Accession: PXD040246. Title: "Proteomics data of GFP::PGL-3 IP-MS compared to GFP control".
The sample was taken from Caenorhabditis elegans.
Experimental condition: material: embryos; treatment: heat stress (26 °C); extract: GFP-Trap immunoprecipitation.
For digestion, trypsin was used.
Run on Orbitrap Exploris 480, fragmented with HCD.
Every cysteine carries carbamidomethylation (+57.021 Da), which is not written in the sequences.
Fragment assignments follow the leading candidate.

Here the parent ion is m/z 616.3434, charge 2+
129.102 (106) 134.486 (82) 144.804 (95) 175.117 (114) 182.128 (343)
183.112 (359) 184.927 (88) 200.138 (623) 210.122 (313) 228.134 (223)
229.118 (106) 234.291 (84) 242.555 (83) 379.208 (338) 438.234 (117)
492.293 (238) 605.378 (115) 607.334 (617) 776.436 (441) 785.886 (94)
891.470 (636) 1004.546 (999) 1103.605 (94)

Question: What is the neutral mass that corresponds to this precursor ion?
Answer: 1230.672 Da, found by subtracting 1.00728 from the m/z and multiplying the difference by 2.

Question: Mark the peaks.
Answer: 175.117 (y1), 379.208 (y3), 492.293 (y4), 605.378 (y5), 776.436 (y7), 891.470 (y8), 1004.546 (y9), 1103.605 (y10), 228.134 (b2), 210.122 (b2-H2O), 438.234 (b4-H2O), 200.138 (a2), 607.334 (p-H2O++), 229.118 (internal LD)

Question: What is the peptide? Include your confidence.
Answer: QVLDGNILGFR
Match confidence: confident

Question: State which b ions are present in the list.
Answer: b2.